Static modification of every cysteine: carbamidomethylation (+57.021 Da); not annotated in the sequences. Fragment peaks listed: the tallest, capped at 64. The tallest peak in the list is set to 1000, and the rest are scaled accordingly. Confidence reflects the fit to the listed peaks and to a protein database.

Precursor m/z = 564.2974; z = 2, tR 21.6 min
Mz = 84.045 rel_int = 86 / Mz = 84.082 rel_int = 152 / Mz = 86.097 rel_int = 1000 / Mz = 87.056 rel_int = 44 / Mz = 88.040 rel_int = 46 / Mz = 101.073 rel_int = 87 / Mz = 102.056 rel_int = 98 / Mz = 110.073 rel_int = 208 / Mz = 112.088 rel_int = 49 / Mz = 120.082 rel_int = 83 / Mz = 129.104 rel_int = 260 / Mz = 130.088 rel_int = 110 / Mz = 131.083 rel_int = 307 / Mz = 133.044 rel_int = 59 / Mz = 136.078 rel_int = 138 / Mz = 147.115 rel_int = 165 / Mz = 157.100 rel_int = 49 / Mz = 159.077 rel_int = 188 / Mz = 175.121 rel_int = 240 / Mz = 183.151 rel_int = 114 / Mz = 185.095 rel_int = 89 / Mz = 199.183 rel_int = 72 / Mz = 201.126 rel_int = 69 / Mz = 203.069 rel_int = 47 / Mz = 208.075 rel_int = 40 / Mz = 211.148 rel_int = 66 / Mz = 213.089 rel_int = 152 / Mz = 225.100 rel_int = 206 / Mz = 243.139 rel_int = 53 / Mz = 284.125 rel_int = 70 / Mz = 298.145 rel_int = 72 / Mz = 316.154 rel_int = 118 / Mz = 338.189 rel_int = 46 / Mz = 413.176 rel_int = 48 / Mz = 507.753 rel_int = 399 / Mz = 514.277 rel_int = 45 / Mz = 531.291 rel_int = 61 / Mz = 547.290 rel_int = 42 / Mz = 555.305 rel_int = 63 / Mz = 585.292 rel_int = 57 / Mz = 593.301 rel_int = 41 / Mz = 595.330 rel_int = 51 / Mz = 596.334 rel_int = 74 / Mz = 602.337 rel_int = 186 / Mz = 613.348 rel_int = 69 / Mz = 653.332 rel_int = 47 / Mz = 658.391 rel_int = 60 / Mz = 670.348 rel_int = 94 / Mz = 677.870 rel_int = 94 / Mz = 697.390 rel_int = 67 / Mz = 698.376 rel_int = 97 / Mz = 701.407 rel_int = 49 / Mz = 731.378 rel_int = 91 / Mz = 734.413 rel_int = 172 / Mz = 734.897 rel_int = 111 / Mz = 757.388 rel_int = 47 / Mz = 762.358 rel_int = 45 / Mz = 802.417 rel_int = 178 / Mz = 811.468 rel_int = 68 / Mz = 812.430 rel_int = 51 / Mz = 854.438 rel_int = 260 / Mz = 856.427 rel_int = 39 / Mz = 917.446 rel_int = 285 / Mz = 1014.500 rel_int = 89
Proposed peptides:
- LPDAEAQLDR (confidence 99%)
Elemental formula: C47H78N14O18; Monoisotopic mass: 1126.5619 Da; Share of listed intensity explained: 40%; Bonds covered: 7 of 9; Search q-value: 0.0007; Taxon: Homo sapiens; Neutral mass: 1126.580 Da; Cleavage: one end was not made by the enzyme
Identified fragments:
| m/z | ion |
|---|---|
| 84.05 | immonium E-H2O |
| 86.10 | immonium L/I |
| 88.04 | immonium D |
| 101.07 | immonium Q |
| 102.06 | immonium E |
| 112.09 | immonium R-NH3 |
| 175.12 | y1 |
| 183.15 | a2 |
| 211.15 | b2 |
| 507.75 | y9++ |
| 531.29 | y4 |
| 602.34 | y5 |
| 731.38 | y6 |
| 802.42 | y7 |
| 917.45 | y8 |
| 1014.50 | y9 |

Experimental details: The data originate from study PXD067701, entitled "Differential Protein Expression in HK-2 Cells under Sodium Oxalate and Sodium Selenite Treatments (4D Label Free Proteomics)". Sample species: Homo sapiens. Recorded for this sample: strain: HK-2; material: cells. Digestion of the proteins employed trypsin. Setup: Q Exactive, HCD.